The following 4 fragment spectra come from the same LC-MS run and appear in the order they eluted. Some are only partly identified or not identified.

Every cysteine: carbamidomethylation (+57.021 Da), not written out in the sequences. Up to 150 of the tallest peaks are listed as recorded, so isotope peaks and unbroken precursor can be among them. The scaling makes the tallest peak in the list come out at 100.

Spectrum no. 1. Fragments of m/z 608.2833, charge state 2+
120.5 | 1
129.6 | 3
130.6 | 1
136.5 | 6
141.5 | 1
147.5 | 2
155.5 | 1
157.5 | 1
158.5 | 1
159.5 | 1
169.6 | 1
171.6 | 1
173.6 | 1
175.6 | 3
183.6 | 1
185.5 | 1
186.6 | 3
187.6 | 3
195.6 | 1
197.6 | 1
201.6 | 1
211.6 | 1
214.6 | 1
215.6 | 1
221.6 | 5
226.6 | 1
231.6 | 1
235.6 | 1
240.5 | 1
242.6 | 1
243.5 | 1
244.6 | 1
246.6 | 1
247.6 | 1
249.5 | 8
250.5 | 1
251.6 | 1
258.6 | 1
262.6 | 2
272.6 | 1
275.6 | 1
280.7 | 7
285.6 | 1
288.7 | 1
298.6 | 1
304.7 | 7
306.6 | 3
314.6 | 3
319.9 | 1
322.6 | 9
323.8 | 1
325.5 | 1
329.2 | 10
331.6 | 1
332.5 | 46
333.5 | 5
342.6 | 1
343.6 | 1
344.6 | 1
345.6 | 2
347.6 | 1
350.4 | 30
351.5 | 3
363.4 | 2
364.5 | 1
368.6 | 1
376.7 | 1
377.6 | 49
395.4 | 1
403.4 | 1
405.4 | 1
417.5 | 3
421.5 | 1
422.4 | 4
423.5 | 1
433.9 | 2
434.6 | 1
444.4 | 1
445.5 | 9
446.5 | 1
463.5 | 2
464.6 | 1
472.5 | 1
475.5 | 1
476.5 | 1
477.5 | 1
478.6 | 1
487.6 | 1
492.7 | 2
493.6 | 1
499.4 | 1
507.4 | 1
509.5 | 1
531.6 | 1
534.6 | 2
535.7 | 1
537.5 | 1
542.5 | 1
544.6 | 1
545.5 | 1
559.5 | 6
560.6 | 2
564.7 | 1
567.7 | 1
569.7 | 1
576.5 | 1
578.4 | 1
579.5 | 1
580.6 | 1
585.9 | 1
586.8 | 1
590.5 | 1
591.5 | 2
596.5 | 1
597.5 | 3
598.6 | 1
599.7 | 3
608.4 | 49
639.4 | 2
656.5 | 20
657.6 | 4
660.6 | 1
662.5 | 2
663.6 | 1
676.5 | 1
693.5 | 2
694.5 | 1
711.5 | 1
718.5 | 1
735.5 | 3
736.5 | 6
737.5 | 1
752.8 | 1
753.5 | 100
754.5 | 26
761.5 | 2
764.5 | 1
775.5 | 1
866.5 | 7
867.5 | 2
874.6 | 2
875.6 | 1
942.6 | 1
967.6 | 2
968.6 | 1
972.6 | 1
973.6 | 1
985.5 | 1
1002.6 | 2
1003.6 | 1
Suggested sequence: [Formyl]-GYTLPPHCSR - likely, 80%
Assigned peaks: 753.5 is y6 | 377.6 is y6²⁺ | 332.5 is b3-H2O | 350.4 is b3 | 754.5 is y6 isotope | 656.5 is y5 | 445.5 is b4-H2O | 866.5 is y7 | 736.5 is y6-NH3 | 559.5 is y4 | 657.6 is b6 | 422.4 is y3 | 599.7 is precursor-H2O²⁺ | 351.5 is b3 isotope | 735.5 is y6-H2O | 867.5 is y7 isotope | 737.5 is y6-NH3 isotope | 446.5 is b4-H2O isotope | 423.5 is y3 isotope

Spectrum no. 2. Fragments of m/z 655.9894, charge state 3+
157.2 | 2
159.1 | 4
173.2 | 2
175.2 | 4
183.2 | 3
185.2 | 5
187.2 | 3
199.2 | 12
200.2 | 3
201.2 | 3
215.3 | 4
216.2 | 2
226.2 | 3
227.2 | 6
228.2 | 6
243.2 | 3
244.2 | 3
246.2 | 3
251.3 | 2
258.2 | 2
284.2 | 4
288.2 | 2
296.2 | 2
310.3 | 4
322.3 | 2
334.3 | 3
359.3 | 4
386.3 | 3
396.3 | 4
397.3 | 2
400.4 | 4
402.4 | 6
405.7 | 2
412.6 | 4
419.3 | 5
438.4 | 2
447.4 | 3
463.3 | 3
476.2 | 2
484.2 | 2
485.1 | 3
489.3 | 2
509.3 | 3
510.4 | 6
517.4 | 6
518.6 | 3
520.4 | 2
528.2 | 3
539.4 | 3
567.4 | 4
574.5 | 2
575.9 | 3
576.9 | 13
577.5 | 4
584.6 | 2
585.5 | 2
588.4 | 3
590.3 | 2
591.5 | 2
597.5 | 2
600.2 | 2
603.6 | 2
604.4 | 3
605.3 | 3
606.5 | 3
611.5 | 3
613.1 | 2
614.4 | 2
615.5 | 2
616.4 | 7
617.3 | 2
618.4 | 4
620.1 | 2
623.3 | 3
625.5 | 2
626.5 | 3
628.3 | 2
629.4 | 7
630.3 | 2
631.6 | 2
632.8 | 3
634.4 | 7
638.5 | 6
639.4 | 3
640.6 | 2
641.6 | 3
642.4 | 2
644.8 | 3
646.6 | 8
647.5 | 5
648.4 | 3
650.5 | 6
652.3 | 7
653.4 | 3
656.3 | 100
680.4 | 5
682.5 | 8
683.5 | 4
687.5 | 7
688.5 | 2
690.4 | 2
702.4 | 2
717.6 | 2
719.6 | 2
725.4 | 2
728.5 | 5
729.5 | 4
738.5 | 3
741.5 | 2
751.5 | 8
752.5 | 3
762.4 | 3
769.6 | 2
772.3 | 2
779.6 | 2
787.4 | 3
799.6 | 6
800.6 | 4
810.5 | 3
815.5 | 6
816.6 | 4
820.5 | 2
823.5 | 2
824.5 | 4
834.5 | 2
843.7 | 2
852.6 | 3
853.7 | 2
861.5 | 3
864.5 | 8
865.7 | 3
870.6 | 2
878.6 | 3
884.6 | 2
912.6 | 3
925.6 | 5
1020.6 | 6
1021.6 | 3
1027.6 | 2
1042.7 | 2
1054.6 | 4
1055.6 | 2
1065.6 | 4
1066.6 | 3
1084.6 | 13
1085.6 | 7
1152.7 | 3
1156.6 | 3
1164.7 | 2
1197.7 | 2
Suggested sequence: [Formyl]-RDTVEVALEDKGDSTFR - toss-up, 50%; RDT[Formyl]VEVALEDKGDSTFR - long shot, 10%
Assigned peaks (first sequence): 682.5 is y6 | 629.4 is b5 | 799.6 is b7 | 510.4 is y4 | 185.2 is b1 | 728.5 is b6 | 925.6 is y8 | 175.2 is y1 | 400.4 is b7²⁺ | 683.5 is y6 isotope | 1054.6 is y9 | 1156.6 is b10 | 528.2 is y9²⁺ | 810.5 is y7 | 912.6 is b8 | 463.3 is y8²⁺ | 620.1 is y11²⁺ | 1055.6 is y9 isotope | 584.6 is y10²⁺ | 322.3 is y2 | 630.3 is b5 isotope | 625.5 is y5

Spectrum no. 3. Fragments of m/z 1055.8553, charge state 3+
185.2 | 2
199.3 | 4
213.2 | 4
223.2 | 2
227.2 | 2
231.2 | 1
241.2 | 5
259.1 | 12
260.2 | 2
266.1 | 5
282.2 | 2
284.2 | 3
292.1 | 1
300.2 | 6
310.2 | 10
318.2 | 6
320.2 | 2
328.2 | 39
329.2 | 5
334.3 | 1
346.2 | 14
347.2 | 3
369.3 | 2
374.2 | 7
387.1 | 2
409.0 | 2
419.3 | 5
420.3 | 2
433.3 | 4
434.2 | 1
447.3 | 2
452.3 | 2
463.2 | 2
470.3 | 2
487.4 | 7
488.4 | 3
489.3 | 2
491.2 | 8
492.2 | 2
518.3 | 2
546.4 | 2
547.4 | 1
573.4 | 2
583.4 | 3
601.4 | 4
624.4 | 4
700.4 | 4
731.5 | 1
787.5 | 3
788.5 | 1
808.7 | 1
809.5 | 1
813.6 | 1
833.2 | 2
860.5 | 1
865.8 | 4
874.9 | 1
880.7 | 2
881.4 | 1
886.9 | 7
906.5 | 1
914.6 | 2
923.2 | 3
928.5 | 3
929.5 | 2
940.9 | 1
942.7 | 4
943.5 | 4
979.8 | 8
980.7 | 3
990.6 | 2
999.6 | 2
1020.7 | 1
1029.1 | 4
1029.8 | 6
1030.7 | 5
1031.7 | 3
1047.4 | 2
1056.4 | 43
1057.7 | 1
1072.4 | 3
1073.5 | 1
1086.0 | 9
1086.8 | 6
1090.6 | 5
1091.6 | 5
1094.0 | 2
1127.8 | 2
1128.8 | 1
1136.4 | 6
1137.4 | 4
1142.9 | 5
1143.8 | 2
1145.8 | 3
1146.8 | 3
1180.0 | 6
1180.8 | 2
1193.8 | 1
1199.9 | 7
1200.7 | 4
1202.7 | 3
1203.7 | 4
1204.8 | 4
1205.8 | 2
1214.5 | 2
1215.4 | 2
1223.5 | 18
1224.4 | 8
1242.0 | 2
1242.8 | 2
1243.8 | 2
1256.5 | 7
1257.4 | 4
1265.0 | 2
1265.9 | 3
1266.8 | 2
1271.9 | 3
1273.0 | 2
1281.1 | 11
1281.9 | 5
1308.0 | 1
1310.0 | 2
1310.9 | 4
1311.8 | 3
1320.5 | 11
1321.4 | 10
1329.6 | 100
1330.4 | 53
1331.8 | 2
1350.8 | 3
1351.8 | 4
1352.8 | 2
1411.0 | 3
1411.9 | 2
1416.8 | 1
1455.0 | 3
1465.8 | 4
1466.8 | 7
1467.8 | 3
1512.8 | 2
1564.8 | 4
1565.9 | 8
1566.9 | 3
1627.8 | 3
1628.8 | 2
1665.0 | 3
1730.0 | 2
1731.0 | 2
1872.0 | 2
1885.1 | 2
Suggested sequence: [Formyl]-TESYPDSSTLVIDIAERDDSGVYHINLK - very likely, 90%
Chemical formula: C137H213N35O51
Monoisotopic mass: 3164.5150 Da
Cleavages seen: 15 of 27
Assigned peaks: 1329.6 is y24²⁺ | 328.2 is b3-H2O | 1223.5 is y22²⁺ | 346.2 is b3 | 259.1 is b2 | 1320.5 is y24-H2O²⁺ or y24-NH3²⁺ | 1281.1 is y23²⁺ | 1086.0 is y19²⁺ | 979.8 is y17²⁺ | 491.2 is b4-H2O | 374.2 is y3 | 487.4 is y4 | 318.2 is a3 | 241.2 is b2-H2O | 624.4 is y5 | 943.5 is y8 | 1029.1 is y18²⁺ | 923.2 is y16²⁺ | 787.5 is y6 | 470.3 is y4-NH3 | 492.2 is b4-H2O isotope | 1731.0 is y15 isotope | 1730.0 is y15 | 788.5 is y6 isotope

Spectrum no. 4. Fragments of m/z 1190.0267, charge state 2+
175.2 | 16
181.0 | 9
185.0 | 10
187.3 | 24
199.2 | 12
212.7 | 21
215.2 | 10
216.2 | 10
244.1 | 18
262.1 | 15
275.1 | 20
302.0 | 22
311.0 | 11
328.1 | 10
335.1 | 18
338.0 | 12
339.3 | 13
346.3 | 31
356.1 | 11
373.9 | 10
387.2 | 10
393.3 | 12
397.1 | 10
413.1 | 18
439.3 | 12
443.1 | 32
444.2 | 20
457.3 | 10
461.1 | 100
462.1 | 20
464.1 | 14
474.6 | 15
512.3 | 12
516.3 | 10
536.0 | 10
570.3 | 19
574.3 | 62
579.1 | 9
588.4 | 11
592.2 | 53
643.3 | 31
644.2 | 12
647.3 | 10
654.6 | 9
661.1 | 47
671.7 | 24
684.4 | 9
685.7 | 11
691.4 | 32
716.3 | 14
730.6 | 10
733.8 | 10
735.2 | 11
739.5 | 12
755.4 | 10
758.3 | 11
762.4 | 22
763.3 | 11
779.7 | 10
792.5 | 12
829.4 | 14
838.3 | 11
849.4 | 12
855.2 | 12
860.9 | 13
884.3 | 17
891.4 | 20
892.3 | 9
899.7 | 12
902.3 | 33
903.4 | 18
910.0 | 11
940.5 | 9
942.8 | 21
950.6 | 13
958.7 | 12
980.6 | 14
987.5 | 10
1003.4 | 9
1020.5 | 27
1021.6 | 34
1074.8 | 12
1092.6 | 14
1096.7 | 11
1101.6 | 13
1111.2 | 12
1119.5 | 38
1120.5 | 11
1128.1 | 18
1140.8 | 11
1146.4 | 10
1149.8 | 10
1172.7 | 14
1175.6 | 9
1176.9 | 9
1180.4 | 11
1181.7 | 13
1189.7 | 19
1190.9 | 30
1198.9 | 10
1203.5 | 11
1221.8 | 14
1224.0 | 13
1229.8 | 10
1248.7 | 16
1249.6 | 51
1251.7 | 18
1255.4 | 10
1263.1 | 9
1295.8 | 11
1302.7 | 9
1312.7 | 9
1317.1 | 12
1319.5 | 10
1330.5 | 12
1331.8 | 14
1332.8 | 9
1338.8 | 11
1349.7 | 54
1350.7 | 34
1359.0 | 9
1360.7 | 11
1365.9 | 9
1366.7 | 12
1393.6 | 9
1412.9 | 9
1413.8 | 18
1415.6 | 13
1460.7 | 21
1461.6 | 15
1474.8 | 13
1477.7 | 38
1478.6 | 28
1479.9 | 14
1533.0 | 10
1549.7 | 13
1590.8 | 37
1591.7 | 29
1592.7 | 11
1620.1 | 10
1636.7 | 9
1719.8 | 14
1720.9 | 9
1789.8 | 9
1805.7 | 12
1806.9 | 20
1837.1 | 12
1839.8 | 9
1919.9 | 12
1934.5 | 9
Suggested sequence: [Formyl]-MDADLSQLQTEVEEAVQECR - very likely, 85%
Chemical formula: C95H155N27O40S2
Monoisotopic mass: 2378.0366 Da
Cleavages seen: 18 of 19
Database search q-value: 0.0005
Assigned peaks: 461.1 is b4 | 574.3 is b5 | 1349.7 is y11 | 592.2 is y4 | 661.1 is b6 | 1477.7 is y12 | 1119.5 is y9 | 1590.8 is y13 | 1350.7 is y11 isotope | 902.3 is b8 | 691.4 is y5 | 443.1 is b4-H2O | 643.3 is b6-H2O | 346.3 is b3 | 1591.7 is y13 isotope | 1478.6 is y12 isotope | 1020.5 is y8 | 762.4 is y6 | 1460.7 is y12-NH3 or a13 | 462.1 is b4 isotope | 891.4 is y7 | 275.1 is b2 | 335.1 is y2 | 903.4 is b8 isotope | 884.3 is b8-H2O | 175.2 is y1 | 1248.7 is y10 | 464.1 is y3 | 739.5 is y12²⁺ | 1805.7 is y15 | 644.2 is b6-H2O isotope | 763.3 is y6 isotope | 1120.5 is y9 isotope | 328.1 is b3-H2O | 1003.4 is y8-NH3 | 892.3 is y7 isotope

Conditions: In terms of species, the sample is from Homo sapiens. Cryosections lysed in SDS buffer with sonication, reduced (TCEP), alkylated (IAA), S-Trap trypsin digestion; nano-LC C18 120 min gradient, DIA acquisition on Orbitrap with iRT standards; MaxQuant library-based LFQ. The digest was prepared with trypsin. MS/MS on Orbitrap Fusion Lumos, fragmentation by HCD. Expect fragment mass errors of up to 0.5 m/z.